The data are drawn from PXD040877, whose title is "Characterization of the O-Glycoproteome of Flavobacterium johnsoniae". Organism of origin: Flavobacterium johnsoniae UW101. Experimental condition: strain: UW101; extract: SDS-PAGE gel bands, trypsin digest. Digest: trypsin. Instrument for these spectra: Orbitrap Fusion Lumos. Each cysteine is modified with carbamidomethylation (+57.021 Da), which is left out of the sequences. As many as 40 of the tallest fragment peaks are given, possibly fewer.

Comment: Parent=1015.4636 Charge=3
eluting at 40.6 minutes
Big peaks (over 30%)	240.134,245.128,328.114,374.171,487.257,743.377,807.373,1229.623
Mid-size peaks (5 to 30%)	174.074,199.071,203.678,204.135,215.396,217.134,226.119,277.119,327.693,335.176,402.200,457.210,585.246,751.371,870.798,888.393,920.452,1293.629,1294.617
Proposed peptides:
1. ESEFEDKNGTLEEKDPFELPM[+15.9949]IDMGK | possible, 60%
Peaks accounted for: {"y7": 807.373, "y7-CH4SO": 743.377, "internal PFE": 374.171, "y11-CH4SO": 1229.623, "b3-H2O": 328.114, "internal PFEL": 487.257, "y3": 335.176, "y2": 204.135, "y11": 1293.629, "y8": 920.452, "b2-H2O": 199.071}